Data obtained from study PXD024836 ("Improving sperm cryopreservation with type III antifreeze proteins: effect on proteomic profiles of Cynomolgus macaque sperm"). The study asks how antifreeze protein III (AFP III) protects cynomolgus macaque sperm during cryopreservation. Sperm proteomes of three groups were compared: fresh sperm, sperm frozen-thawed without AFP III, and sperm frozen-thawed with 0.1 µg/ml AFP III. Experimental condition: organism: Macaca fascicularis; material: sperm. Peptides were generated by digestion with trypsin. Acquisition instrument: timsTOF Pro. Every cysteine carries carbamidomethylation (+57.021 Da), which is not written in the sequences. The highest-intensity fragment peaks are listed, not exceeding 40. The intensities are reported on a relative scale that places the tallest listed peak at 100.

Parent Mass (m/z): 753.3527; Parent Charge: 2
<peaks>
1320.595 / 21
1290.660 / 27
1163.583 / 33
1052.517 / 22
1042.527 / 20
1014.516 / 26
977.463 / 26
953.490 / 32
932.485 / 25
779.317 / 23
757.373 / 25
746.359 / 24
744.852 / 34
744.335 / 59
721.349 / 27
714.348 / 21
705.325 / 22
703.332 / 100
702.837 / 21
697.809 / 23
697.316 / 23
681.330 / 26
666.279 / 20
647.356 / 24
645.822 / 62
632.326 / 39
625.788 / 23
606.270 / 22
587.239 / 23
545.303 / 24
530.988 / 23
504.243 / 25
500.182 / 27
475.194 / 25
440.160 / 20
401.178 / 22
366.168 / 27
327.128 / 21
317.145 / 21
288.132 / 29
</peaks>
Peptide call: LDHYSQASEWAAK
Probability: 45%
Could also be: none
Precursor neutral mass: 1504.691 Da
Labelled peaks:
744.335 b6
744.852 precursor-NH3 2+
977.463 y9